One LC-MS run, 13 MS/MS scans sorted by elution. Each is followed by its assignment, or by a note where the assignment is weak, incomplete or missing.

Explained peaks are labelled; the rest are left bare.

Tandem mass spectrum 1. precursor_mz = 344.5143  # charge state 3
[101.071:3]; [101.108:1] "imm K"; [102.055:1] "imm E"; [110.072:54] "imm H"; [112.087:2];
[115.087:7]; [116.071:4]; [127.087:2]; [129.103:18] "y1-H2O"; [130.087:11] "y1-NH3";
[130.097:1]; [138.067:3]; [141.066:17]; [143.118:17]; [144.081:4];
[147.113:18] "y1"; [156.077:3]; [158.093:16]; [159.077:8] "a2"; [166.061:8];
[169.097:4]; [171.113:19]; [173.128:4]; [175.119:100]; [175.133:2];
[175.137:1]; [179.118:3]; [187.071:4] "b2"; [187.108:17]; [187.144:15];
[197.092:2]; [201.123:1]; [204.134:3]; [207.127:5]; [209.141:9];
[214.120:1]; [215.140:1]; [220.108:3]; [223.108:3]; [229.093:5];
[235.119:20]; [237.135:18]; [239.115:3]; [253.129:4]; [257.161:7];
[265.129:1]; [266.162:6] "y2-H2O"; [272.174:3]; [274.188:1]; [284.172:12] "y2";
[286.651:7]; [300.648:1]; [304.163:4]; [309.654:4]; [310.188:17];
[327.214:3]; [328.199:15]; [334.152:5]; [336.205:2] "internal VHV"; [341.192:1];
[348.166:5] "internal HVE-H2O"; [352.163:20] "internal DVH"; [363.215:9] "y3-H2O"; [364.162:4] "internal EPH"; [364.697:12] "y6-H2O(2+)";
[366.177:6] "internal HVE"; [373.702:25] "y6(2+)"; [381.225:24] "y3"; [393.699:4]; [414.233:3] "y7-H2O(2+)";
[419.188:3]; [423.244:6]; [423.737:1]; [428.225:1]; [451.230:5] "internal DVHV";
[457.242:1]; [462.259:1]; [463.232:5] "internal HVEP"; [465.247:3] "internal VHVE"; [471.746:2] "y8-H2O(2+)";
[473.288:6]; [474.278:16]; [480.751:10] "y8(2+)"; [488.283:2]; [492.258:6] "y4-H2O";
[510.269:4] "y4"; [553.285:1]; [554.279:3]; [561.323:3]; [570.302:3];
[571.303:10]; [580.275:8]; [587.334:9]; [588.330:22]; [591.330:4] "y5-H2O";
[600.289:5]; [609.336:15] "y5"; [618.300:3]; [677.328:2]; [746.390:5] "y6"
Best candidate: ADVHVEPHK
Conf.: very strong

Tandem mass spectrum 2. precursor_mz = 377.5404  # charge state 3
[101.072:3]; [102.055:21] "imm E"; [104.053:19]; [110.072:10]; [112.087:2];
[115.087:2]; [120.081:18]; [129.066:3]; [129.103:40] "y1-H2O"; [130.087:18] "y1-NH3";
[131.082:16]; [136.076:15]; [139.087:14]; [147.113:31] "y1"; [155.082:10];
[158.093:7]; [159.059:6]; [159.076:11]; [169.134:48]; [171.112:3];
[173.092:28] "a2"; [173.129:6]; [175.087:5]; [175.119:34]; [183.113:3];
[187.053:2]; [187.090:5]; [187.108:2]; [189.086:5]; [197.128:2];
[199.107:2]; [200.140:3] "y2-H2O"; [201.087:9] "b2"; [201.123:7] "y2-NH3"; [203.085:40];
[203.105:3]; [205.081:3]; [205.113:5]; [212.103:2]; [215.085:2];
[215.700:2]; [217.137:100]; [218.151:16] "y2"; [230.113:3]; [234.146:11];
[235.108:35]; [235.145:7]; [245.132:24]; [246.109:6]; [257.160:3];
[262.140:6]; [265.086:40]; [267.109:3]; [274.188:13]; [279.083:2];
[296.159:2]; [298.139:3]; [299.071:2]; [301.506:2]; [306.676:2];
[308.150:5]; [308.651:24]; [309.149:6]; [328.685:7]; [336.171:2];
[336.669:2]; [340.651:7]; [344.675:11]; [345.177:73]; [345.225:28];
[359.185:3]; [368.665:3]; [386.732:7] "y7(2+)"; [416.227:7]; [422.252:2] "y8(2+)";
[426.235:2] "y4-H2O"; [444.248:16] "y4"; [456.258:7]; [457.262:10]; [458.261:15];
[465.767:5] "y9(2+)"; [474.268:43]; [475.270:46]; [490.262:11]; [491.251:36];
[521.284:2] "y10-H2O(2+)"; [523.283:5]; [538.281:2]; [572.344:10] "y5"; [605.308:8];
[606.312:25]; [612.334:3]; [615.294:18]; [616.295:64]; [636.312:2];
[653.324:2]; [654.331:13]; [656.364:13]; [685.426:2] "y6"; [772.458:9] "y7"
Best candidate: AESASLKPEAK
Conf.: strong

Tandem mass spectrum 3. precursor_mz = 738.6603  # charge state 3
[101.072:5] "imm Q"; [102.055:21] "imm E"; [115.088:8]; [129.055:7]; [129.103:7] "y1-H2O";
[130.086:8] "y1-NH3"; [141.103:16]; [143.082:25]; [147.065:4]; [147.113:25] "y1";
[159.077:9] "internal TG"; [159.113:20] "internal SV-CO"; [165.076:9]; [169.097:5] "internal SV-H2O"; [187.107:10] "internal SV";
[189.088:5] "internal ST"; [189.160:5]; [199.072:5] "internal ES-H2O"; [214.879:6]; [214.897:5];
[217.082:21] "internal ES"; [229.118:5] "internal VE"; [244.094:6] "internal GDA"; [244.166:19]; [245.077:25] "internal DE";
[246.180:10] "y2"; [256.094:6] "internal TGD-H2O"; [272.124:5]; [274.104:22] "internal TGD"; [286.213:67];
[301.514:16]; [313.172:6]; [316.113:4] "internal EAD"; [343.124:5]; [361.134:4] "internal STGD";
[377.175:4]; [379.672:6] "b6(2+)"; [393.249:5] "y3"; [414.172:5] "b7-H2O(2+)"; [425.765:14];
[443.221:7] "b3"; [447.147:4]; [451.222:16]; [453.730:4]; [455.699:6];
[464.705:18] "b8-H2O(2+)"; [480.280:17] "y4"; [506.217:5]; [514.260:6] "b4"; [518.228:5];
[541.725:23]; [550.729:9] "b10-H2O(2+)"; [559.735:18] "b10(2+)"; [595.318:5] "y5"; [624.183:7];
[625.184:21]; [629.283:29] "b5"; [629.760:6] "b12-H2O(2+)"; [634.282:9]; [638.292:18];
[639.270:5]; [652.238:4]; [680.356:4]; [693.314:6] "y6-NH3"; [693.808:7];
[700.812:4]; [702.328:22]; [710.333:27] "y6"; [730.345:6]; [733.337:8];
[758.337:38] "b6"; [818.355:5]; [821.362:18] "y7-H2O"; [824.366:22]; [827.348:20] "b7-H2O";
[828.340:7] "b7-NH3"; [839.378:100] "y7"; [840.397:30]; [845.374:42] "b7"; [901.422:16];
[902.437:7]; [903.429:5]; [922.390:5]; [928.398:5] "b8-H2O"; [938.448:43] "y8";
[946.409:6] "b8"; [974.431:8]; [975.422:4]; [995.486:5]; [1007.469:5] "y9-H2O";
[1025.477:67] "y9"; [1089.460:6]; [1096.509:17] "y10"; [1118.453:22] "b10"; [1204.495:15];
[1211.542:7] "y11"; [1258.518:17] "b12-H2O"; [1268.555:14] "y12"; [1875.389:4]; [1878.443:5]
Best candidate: [Carbamidomethyl]-KQEADESTGDASVEDDSFVK
Conf.: weak
Runners-up: K[Carbamidomethyl]QEADESTGDASVEDDSFVK - very weak

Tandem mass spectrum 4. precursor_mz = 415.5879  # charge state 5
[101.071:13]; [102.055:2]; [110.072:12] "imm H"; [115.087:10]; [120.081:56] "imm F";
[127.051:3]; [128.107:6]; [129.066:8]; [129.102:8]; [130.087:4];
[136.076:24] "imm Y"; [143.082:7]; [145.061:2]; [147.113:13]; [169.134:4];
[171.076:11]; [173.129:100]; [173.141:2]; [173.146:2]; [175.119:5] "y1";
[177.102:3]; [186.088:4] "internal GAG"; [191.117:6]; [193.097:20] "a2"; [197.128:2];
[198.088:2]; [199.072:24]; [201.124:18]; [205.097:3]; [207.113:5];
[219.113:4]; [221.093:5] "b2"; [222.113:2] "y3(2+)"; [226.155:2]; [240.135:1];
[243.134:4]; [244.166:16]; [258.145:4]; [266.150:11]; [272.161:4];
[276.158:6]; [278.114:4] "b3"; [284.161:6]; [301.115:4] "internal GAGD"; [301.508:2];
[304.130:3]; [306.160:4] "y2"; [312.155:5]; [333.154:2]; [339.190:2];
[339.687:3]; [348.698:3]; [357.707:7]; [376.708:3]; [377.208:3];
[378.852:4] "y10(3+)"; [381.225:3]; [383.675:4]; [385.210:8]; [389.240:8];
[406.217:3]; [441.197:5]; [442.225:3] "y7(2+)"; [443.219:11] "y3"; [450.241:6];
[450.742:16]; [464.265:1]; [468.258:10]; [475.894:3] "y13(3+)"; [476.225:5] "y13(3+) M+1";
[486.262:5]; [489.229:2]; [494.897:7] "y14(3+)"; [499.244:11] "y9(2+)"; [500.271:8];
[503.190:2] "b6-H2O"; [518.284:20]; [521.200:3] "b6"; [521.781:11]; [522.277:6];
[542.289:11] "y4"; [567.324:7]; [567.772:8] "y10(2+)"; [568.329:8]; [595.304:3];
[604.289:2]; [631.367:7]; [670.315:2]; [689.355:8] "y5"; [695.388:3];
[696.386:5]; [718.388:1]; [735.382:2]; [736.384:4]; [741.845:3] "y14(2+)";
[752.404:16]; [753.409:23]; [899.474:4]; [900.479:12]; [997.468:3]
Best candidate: GYGAGDAGSGFHGGGHFVHMR
Conf.: very strong

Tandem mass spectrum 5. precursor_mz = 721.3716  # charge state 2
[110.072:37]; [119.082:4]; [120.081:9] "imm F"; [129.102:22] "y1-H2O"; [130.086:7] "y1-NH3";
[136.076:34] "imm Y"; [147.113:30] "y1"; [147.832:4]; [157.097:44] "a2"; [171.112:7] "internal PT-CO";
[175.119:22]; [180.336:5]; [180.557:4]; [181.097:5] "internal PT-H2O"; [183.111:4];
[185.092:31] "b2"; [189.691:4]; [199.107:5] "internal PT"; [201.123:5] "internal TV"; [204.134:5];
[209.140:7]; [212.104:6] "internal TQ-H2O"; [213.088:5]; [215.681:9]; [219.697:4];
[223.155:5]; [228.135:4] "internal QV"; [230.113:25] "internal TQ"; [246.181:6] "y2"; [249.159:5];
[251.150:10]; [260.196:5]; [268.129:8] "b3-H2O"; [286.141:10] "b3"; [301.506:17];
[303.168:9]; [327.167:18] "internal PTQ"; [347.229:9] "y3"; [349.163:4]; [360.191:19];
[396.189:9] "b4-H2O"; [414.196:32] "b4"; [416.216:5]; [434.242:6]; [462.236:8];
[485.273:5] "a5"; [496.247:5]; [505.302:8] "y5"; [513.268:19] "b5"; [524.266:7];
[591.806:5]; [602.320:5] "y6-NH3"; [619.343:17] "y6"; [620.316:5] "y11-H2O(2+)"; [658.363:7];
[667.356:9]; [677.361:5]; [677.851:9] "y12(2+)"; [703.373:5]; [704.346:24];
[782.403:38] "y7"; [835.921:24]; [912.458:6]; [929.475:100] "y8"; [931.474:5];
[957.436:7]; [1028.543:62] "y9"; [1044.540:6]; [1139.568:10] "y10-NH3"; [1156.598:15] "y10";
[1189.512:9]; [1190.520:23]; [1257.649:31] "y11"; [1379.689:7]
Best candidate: SPTQVFYNGTTVK
Conf.: very strong

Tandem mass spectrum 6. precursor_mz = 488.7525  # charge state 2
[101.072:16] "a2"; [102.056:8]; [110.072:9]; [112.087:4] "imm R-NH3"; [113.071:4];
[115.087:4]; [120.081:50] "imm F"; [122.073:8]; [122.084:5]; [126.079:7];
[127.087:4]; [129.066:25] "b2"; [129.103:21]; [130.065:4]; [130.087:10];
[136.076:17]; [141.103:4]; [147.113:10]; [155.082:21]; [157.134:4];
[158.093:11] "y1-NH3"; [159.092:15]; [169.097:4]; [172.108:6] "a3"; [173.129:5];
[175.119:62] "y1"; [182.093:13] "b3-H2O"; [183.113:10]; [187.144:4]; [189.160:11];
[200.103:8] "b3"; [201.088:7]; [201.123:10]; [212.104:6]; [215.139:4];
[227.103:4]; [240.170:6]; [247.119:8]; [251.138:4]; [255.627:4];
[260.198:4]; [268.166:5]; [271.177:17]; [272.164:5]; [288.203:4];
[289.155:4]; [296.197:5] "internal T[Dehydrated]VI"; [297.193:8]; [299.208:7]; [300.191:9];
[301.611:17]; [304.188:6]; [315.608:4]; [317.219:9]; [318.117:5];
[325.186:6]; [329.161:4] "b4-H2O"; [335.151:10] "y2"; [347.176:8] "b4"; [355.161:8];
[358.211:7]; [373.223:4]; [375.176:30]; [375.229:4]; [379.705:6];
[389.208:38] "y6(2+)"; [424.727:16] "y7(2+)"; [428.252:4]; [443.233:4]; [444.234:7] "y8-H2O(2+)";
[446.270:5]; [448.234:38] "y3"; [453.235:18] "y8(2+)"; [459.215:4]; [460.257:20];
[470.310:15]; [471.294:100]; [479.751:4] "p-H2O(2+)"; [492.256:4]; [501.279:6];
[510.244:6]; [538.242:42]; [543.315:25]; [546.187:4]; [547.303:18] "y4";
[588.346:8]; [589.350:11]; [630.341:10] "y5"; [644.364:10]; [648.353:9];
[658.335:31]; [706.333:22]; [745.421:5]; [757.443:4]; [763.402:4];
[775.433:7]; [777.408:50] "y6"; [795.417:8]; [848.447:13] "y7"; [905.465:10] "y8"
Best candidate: AGAFT[Dehydrated]VIC[Carbamidomethyl]R
Conf.: strong

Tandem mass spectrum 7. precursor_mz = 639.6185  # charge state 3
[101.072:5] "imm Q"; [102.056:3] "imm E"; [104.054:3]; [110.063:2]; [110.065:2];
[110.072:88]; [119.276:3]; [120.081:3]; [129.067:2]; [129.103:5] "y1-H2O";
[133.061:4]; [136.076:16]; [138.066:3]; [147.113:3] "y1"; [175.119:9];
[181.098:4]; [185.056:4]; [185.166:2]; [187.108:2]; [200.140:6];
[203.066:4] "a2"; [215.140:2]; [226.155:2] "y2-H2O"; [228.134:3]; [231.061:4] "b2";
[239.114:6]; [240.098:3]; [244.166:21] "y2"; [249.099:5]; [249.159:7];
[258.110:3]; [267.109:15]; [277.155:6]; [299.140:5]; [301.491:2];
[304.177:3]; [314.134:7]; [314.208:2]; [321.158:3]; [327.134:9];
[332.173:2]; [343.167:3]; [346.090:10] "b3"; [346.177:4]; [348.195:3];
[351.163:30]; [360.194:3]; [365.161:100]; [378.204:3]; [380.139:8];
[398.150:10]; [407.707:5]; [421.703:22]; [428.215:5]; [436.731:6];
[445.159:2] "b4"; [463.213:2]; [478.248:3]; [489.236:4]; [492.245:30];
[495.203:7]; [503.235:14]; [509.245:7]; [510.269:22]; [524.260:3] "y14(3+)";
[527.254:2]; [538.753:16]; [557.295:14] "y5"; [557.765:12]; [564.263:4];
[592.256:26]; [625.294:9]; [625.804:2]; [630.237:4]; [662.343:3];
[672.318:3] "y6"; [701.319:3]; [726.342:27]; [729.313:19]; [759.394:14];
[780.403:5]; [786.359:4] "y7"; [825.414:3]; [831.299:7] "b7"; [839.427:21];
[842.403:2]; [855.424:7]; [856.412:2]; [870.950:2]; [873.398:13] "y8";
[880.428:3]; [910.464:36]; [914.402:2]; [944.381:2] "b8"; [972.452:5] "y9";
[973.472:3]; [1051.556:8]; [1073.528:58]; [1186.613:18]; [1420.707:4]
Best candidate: DDDVEQELVSNDPTDPK as its M+1 isotope
Conf.: strong

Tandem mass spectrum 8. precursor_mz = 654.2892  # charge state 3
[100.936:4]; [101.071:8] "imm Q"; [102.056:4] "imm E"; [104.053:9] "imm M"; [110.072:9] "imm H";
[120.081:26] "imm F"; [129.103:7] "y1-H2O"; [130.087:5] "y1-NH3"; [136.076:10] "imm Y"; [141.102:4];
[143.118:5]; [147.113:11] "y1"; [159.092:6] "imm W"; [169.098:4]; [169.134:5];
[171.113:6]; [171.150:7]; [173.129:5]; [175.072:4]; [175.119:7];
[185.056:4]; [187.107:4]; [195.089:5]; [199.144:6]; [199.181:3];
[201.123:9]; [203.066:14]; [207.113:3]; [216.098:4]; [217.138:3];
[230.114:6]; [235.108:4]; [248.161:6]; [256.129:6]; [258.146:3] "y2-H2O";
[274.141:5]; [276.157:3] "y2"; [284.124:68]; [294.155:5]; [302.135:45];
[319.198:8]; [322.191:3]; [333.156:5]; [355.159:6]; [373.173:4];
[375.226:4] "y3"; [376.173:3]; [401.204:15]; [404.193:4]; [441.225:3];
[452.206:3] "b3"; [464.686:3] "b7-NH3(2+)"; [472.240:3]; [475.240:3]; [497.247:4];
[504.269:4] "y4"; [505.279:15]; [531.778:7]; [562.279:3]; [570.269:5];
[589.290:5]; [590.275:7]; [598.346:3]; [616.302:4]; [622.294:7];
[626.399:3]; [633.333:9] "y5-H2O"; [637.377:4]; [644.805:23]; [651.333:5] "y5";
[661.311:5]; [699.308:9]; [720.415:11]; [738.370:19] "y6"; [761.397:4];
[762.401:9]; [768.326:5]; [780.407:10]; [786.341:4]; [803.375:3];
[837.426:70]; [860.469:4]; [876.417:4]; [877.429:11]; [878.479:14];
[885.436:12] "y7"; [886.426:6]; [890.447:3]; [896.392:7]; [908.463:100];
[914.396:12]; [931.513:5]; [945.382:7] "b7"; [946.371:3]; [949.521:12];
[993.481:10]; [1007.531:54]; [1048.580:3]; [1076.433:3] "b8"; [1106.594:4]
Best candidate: WQHYSENMFSFEVEK
Conf.: very strong

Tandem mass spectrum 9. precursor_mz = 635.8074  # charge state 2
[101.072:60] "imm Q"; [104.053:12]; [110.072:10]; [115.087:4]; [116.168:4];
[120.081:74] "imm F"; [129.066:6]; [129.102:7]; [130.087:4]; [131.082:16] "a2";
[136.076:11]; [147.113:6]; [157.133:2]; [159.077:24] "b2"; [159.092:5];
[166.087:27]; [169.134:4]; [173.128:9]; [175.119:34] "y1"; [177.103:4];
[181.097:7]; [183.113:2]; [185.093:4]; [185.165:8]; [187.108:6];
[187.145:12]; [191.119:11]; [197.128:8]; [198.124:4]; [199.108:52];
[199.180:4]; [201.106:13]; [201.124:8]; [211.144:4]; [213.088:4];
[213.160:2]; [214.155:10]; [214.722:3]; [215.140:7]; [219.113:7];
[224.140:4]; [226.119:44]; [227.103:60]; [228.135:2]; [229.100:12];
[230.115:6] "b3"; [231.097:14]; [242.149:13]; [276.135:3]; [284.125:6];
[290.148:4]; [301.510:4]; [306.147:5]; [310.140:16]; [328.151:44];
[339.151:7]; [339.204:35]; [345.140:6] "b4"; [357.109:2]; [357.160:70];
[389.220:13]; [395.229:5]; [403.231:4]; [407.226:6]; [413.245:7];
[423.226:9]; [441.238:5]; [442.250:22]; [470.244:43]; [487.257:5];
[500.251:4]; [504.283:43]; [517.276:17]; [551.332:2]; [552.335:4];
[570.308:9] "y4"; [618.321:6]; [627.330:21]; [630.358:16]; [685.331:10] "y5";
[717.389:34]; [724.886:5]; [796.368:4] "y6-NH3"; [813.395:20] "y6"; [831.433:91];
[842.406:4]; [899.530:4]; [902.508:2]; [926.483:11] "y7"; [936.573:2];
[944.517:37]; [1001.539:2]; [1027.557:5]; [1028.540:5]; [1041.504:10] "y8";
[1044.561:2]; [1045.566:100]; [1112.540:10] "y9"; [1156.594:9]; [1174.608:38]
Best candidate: SAADLQDFFTR
Conf.: strong

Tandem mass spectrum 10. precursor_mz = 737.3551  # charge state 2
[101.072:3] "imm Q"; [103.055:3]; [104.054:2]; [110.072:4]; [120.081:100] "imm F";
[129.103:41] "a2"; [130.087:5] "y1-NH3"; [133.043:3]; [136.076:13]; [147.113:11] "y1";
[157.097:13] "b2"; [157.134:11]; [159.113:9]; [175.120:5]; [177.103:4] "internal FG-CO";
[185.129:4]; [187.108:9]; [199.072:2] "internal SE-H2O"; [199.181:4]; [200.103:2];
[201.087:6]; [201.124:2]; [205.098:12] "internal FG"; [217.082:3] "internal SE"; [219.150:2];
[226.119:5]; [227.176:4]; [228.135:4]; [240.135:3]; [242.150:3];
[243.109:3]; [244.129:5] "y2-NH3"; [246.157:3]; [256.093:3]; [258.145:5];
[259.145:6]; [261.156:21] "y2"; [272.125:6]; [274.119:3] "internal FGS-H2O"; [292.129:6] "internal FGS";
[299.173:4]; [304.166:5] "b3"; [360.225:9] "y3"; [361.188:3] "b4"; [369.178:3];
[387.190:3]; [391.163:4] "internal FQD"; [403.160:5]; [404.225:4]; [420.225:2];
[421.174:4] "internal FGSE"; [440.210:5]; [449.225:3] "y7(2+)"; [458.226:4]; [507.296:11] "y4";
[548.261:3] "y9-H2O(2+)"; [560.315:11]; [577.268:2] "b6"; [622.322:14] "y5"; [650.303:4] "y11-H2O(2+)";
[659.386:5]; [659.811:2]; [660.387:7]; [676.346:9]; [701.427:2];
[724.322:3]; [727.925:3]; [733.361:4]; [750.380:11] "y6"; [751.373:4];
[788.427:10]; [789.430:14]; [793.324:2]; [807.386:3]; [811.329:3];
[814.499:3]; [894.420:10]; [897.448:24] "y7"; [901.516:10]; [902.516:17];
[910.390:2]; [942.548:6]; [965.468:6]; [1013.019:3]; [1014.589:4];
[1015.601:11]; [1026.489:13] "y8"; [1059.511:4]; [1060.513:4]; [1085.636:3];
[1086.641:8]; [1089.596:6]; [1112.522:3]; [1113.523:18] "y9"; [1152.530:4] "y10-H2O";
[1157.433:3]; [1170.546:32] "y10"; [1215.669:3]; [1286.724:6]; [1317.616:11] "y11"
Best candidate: GVFGSEFQDFVNK
Conf.: very strong

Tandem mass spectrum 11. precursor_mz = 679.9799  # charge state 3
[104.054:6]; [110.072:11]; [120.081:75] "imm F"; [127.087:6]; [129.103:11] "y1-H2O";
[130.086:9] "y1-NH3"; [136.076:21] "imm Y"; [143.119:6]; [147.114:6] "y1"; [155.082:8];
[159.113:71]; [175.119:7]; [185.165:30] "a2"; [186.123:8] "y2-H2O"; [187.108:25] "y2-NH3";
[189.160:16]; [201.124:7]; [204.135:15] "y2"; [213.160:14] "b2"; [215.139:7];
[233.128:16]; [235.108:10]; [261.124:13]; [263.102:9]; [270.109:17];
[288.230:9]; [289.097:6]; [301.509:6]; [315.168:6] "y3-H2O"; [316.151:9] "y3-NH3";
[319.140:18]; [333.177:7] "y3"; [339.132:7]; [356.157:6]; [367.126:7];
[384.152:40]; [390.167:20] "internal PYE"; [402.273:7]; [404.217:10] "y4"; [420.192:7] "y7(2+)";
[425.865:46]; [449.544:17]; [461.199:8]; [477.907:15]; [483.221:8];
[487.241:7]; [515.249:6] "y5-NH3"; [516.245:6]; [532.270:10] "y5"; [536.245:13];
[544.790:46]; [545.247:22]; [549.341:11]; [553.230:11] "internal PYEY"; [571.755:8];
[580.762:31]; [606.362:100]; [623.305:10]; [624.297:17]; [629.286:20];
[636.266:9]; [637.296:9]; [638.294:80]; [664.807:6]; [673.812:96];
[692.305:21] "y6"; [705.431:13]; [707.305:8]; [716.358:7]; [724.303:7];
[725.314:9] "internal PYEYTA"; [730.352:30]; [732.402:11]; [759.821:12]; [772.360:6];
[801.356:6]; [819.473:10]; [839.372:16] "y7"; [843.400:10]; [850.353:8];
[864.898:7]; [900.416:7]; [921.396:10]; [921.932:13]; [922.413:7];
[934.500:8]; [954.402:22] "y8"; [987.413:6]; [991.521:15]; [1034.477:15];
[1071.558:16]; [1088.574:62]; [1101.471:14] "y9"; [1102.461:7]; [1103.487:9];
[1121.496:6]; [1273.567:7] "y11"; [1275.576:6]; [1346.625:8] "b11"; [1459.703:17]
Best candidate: VLPYEYTAFDFC[Carbamidomethyl]QAEGK
Conf.: very strong

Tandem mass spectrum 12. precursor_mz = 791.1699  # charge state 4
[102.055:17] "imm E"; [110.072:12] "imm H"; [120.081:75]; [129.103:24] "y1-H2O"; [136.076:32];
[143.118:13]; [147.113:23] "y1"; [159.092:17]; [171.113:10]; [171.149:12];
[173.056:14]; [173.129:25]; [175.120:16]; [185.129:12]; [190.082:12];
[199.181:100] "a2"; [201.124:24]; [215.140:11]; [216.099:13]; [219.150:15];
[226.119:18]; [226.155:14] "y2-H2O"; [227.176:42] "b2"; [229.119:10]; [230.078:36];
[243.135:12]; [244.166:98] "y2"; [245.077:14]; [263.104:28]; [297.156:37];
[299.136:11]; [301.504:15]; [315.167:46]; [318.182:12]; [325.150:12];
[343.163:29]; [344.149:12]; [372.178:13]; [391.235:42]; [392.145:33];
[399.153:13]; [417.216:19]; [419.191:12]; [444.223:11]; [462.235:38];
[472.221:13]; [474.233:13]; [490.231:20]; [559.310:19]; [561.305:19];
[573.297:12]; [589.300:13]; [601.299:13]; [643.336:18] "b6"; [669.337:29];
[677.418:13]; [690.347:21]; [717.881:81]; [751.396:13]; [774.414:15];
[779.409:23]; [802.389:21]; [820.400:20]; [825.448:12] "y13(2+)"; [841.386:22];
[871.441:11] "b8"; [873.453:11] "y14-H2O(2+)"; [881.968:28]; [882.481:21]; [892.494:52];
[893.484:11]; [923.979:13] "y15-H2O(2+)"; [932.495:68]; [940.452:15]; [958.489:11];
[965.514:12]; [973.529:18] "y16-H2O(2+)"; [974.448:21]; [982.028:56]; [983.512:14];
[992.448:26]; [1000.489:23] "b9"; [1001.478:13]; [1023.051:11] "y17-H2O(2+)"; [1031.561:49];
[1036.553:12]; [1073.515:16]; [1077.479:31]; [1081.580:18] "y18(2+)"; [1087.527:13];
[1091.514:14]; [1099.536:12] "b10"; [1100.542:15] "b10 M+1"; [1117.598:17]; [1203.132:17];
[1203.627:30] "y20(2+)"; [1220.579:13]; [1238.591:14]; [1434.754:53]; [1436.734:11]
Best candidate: LIEESAIDEVVVTNTIPHEIQK[Carboxymethyl]LQC[Carbamidomethyl]PK
Conf.: very weak

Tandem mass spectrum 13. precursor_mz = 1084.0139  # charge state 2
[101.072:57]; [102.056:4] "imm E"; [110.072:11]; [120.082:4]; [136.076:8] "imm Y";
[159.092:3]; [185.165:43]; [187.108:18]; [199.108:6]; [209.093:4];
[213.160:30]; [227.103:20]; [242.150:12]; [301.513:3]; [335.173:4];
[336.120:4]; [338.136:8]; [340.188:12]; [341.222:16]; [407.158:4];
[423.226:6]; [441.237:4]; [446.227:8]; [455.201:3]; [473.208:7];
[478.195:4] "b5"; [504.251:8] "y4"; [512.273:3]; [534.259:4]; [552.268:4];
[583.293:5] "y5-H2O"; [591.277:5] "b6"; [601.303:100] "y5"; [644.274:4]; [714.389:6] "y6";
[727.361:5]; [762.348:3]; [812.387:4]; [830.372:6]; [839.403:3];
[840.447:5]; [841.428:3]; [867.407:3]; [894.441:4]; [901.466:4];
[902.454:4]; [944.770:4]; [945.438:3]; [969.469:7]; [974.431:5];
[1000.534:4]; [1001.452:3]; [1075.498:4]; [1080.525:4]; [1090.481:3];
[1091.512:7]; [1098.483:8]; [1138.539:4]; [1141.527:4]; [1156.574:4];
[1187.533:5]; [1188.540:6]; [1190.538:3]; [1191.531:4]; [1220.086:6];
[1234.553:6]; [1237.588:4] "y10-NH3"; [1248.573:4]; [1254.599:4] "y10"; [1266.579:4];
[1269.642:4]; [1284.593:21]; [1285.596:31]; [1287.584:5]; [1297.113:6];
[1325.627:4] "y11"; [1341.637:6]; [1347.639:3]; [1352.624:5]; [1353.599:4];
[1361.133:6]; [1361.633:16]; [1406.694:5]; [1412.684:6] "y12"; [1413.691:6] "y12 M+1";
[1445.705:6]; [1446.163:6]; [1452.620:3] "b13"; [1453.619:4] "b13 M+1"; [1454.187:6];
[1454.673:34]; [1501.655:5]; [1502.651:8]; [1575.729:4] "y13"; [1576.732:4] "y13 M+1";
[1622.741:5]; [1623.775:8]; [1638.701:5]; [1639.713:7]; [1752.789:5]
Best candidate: AAGYDLYSAYDYVIPPMEK as its M+1 isotope
Conf.: strong

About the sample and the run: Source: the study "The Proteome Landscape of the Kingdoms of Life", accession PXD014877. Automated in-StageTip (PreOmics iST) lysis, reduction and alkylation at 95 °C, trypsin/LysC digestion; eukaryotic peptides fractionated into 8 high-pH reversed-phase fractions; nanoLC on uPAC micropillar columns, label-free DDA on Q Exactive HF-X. The protein sample was treated with trypsin for digestion. Fragmentation was carried out by HCD.